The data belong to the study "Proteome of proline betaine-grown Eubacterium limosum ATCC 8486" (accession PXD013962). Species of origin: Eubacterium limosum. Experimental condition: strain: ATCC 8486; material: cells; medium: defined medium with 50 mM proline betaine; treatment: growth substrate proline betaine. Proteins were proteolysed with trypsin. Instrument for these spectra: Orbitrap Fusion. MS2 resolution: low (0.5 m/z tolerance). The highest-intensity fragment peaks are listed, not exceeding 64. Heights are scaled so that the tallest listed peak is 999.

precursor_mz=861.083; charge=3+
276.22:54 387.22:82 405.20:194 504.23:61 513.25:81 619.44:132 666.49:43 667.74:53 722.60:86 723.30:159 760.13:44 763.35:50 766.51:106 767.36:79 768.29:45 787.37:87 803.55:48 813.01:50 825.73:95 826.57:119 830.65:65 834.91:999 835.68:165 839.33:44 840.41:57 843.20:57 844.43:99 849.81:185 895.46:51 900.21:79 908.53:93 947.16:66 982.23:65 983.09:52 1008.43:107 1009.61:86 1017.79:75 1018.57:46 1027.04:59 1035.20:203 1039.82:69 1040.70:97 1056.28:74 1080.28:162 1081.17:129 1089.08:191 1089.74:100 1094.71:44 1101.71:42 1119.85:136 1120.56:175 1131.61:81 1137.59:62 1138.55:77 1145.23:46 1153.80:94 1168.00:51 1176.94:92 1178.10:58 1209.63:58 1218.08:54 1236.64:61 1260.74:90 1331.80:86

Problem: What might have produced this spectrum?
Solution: DLNGLTADAFIEALENQFDVEEK, 0.99

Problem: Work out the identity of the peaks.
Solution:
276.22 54 y2
387.22 82 y3-H2O
405.20 194 y3
504.23 61 y4
513.25 81 b5
619.44 132 y5
666.49 43 b13^2+
667.74 53 unassigned
722.60 86 unassigned
723.30 159 b14^2+
760.13 44 unassigned
763.35 50 unassigned
766.51 106 y6
767.36 79 unassigned
768.29 45 unassigned
787.37 87 b15^2+
803.55 48 unassigned
813.01 50 unassigned
825.73 95 unassigned
826.57 119 unassigned
830.65 65 unassigned
834.91 999 b16-H2O^2+
835.68 165 unassigned
839.33 44 unassigned
840.41 57 unassigned
843.20 57 unassigned
844.43 99 b16^2+
849.81 185 unassigned
895.46 51 unassigned
900.21 79 unassigned
908.53 93 b17^2+
947.16 66 unassigned
982.23 65 b18^2+
983.09 52 unassigned
1008.43 107 y8
1009.61 86 y8 M+1
1017.79 75 unassigned
1018.57 46 unassigned
1027.04 59 unassigned
1035.20 203 y18^2+
1039.82 69 b19^2+
1040.70 97 unassigned
1056.28 74 unassigned
1080.28 162 b20-H2O^2+
1081.17 129 unassigned
1089.08 191 b20^2+
1089.74 100 unassigned
1094.71 44 unassigned
1101.71 42 unassigned
1119.85 136 unassigned
1120.56 175 unassigned
1131.61 81 b11
1137.59 62 y9
1138.55 77 unassigned
1145.23 46 unassigned
1153.80 94 b21^2+
1168.00 51 unassigned
1176.94 92 unassigned
1178.10 58 unassigned
1209.63 58 unassigned
1218.08 54 b22^2+
1236.64 61 unassigned
1260.74 90 b12
1331.80 86 b13